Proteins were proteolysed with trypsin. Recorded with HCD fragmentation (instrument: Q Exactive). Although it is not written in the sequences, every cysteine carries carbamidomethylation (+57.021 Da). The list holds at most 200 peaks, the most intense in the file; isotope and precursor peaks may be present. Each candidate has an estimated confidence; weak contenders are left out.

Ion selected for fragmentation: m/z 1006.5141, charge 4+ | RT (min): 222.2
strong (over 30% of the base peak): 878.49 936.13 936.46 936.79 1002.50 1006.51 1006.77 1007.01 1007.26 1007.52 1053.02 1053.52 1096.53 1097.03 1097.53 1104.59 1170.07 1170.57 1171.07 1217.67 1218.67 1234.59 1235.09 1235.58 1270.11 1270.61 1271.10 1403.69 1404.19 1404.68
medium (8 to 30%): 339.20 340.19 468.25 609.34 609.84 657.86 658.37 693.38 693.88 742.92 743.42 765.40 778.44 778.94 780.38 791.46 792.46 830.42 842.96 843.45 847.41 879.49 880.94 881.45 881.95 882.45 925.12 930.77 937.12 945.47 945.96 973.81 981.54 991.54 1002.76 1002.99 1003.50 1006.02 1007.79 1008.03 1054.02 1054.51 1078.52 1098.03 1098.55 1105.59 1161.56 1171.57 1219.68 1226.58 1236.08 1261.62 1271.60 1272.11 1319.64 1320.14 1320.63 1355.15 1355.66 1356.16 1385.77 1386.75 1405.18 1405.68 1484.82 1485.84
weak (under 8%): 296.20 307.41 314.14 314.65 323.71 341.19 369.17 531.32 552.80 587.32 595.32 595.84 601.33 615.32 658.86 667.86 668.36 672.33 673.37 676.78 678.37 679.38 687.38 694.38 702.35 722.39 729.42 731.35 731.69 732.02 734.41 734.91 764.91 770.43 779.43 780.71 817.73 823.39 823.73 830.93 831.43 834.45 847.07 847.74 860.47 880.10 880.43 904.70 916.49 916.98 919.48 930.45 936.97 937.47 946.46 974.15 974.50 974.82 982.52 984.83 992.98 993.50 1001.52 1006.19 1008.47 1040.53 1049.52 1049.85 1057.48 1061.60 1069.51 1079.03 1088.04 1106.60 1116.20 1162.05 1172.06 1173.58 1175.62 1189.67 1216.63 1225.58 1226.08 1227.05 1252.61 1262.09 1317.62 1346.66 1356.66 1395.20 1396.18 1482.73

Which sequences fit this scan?
FRLNFLSPELPAVAEFSTNETMGHSADRLAAAFAVSR (firm)

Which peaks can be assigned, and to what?
314.14	int SPE
339.20	int PAVA
340.19	int PEL
341.19	int PEL iso1
468.25	int PAVAE
531.32	y10^2+
552.80	b9^2+
609.34	b10^2+
609.84	b10^2+ iso1
657.86	b11^2+
658.37	b11^2+ iso1
658.86	b11^2+ iso2
667.86	y13^2+
668.36	y13^2+ iso1
678.37	b5
693.38	b12^2+
693.88	b12^2+ iso1
694.38	b12^2+ iso2
702.35	y20^3+
731.35	y21^3+
731.69	y21^3+ iso1
732.02	y21^3+ iso2
734.41	b13-17^2+
734.91	b13-17^2+ iso1
742.92	b13^2+
743.42	b13^2+ iso1
764.91	y15^2+
778.44	b14^2+
778.94	b14^2+ iso1
780.38	y22^3+
780.71	y22^3+ iso1
791.46	b6
792.46	b6 iso1
823.39	y23^3+
823.73	y23^3+ iso1
830.42	y16^2+
830.93	y16^2+ iso1
831.43	y16^2+ iso2
834.45	b15-17^2+
842.96	b15^2+
843.45	b15^2+ iso1
847.07	y24^3+
847.41	y24^3+ iso1
847.74	y24^3+ iso2
860.47	b7-18
878.49	b7
879.49	b7 iso1
880.10	y25^3+
880.94	y17^2+
881.45	y17^2+ iso1
881.95	y17^2+ iso2
882.45	y17^2+ iso3
916.49	b16^2+
936.13	y27^3+
936.46	y27^3+ iso1
936.79	y27^3+ iso2
937.12	y27^3+ iso3
945.47	y18^2+
973.81	y28^3+
974.15	y28^3+ iso1
993.50	y19-18^2+
1001.52	b18-18^2+
1002.50	y19^2+
1006.51	prec^4+
1006.77	prec^4+ iso1
1007.01	prec^4+ iso2
1007.26	prec^4+ iso3
1053.02	y20^2+
1053.52	y20^2+ iso1
1054.02	y20^2+ iso2
1054.51	y20^2+ iso3
1088.04	y21-17^2+
1096.53	y21^2+
1097.03	y21^2+ iso1
1097.53	y21^2+ iso2
1098.03	y21^2+ iso3
1104.59	b9
1105.59	b9 iso1
1106.60	b9 iso2
1161.56	y22-17^2+
1170.07	y22^2+
1170.57	y22^2+ iso1
1171.07	y22^2+ iso2
1171.57	y22^2+ iso3
1173.58	b21-18^2+
1189.67	a10
1217.67	b10
1218.67	b10 iso1
1219.68	b10 iso2
1225.58	y23-18^2+
1226.08	y23-18^2+ iso1
1226.58	y23-18^2+ iso2
1234.59	y23^2+
1235.09	y23^2+ iso1
1270.11	y24^2+
1270.61	y24^2+ iso1
1271.10	y24^2+ iso2
1271.60	y24^2+ iso3
1319.64	y25^2+
1320.14	y25^2+ iso1
1346.66	y26-17^2+
1355.15	y26^2+
1355.66	y26^2+ iso1
1356.16	y26^2+ iso2
1356.66	y26^2+ iso3
1385.77	b12
1403.69	y27^2+
1404.19	y27^2+ iso1
1484.82	b13

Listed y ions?
y10, y13, y15, y16, y17, y18, y19, y20, y21, y22, y23, y24, y25, y26, y27 and y28.

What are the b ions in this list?
b5, b6, b7, b9, b10, b11, b12, b13, b14, b15 and b16.

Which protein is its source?
Trifunctional enzyme subunit beta, mitochondrial (Hadhb, Q99JY0), residues 203 to 239.